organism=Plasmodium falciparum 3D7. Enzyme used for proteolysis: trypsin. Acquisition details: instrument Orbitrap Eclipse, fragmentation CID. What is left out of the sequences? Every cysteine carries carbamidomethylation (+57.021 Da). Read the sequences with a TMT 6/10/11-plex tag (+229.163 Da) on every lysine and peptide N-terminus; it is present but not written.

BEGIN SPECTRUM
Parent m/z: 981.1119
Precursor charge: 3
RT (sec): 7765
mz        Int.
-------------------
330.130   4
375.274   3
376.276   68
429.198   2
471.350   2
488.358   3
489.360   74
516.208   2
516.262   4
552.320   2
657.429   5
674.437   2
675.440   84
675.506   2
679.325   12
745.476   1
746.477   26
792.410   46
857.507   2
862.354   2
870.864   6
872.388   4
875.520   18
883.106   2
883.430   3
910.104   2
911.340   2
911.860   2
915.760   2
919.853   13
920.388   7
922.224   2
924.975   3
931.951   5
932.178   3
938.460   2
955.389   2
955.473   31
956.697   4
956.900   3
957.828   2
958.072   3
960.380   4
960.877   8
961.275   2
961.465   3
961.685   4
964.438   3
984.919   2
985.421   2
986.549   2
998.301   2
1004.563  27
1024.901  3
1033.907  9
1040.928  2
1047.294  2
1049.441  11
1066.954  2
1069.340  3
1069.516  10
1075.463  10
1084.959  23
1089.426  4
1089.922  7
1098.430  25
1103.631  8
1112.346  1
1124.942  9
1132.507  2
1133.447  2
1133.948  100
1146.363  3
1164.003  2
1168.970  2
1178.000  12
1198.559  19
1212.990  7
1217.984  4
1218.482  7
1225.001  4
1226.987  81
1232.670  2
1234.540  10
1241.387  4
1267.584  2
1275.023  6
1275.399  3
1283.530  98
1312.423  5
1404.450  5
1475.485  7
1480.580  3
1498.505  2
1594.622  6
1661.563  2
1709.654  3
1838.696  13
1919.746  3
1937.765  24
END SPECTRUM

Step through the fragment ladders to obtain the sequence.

The neutral mass is 2940.314 Da for the 3+ precursor at m/z 981.1119.

From the C-terminus, the y series, with water plus one proton (19.018) as its origin:
y1 376.276: +357.258 = K(+229.16)
y2 489.360: +113.084 = L/I
y3 675.440: +186.080 = W
y4 746.477: +71.037 = A
y5 875.520: +129.043 = E
y6 1004.563: +129.043 = E
y7 1103.631: +99.068 = V
y8 1232.670: +129.039 = E
Spacing between the final y ion and MH+: 1708.65 = a gap of unknown composition

The b series goes from the N-terminus, and its starting value is a proton (1.007):
b(n) 516.262: +515.255 = a gap of unknown composition
b(n) 679.325: +163.063 = Y
b(n) 792.410: +113.085 = L/I
b(n) 955.473: +163.063 = Y
b(n) 1069.516: +114.043 = N
b(n) 1198.559: +129.043 = E
b(n) 1480.580: +282.021 = a gap of unknown composition
b(n) 1594.622: +114.042 = N
b(n) 1709.654: +115.032 = D
b(n) 1838.696: +129.042 = E
b(n) 1937.765: +99.069 = V

The steps fix {515.255}YLYNE{282.021}NDEVEEAWLK, where a mass stands for residues that they leave open. Read L as L or I.

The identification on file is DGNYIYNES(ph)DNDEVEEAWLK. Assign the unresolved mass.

515.255: (tmt)-DGN, 515.254 by calculation
282.021: S(ph)D, 282.025 by calculation
The peptide's calculated mass is 2940.311 Da.

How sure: secure, 99%
Annotation:
ion	m/z
internal EEA	330.130
y1	376.276
internal VEEA	429.198
y2-H2O	471.350
y2	489.360
internal EEAW	516.208
b3	516.262
y7++	552.320
y3-H2O	657.429
y3	675.440
b4	679.325
y4	746.477
b5	792.410
y5-H2O	857.507
y12++	872.388
y5	875.520
b6	955.473
y14-H2O++	984.919
y14-NH3++	985.421
y6-H2O	986.549
y6	1004.563
y15-NH3++	1066.954
b7	1069.516
y15++	1075.463
y7	1103.631
b8	1198.559
y8	1232.670
b9-H3PO4	1267.584
b10	1480.580
b11	1594.622
b12	1709.654
b13	1838.696
b14-H2O	1919.746
b14	1937.765